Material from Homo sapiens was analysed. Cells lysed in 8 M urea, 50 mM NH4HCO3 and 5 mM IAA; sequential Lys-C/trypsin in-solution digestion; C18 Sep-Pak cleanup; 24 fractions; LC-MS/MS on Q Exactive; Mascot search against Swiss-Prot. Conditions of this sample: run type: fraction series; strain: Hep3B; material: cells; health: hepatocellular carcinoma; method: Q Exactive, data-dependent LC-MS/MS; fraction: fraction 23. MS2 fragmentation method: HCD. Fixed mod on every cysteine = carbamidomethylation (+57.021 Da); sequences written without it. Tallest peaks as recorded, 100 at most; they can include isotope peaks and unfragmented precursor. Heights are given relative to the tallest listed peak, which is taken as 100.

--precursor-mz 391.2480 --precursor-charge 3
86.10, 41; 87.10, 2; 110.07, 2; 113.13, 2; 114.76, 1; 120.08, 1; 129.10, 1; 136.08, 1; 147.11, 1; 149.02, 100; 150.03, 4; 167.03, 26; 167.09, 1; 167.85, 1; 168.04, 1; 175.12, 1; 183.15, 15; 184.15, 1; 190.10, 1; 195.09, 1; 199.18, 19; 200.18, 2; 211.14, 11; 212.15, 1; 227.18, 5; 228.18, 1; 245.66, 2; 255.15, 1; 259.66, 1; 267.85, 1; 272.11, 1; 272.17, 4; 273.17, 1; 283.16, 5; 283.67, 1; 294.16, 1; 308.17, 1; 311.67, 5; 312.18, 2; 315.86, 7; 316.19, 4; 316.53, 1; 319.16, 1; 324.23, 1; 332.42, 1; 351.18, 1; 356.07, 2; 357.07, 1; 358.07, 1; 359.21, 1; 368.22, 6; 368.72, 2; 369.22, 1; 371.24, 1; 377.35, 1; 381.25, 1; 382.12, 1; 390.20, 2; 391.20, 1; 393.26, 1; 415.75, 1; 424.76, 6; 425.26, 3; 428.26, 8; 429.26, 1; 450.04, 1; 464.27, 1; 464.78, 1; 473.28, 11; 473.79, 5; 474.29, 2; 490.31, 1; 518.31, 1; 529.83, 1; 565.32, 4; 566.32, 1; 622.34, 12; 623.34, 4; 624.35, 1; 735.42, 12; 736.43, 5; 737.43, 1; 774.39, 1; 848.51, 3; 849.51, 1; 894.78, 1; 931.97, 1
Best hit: ILPLLGHGVPR
Posterior probability: 99%
Formula: C55H94N16O12 | Calculated monoisotopic mass: 1170.7237 Da | Error: -1.3 ppm | Backbone bonds with an ion: 10 of 10 | Protein match: WW domain-binding protein 11 (WBP11, Q9Y2W2) | Protein positions: 182-192 | Organism: Homo sapiens | Observed mass: 1170.722 Da | Residues whose order the peaks leave open: none
Matched peaks:
86.10 → immonium L/I
199.18 → a2
183.15 → internal LP-CO
622.34 → y6
735.42 → y7
473.28 → y9++
211.14 → internal LP
428.26 → y4
315.86 → y9+++
368.22 → y7++
424.76 → y8++
736.43 → y7 isotope
283.16 → y5++
473.79 → y9++ isotope
227.18 → b2
311.67 → y6++
272.17 → y2
316.19 → y9+++ isotope
623.34 → y6 isotope
565.32 → y5
848.51 → y8
425.26 → y8++ isotope
368.72 → y7++ isotope
200.18 → a2 isotope
110.07 → immonium H
87.10 → immonium L/I isotope
312.18 → y6++ isotope
474.29 → y9++ 2nd isotope
849.51 → y8 isotope
324.23 → b3
255.15 → y2-NH3
294.16 → internal HGV
429.26 → y4 isotope
184.15 → internal LP-CO isotope
283.67 → y5++ isotope
316.53 → y9+++ 2nd isotope
195.09 → internal GH
175.12 → y1
371.24 → y3
212.15 → internal LP isotope
490.31 → b10-H2O++
351.18 → internal GHGV
381.25 → internal PLLG
737.43 → y7 2nd isotope
369.22 → y7++ 2nd isotope
518.31 → internal PLLGH
308.17 → internal LGH
566.32 → y5 isotope
273.17 → y2 isotope
529.83 → y10++
167.09 → internal GH-CO
624.35 → y6 2nd isotope
228.18 → b2 isotope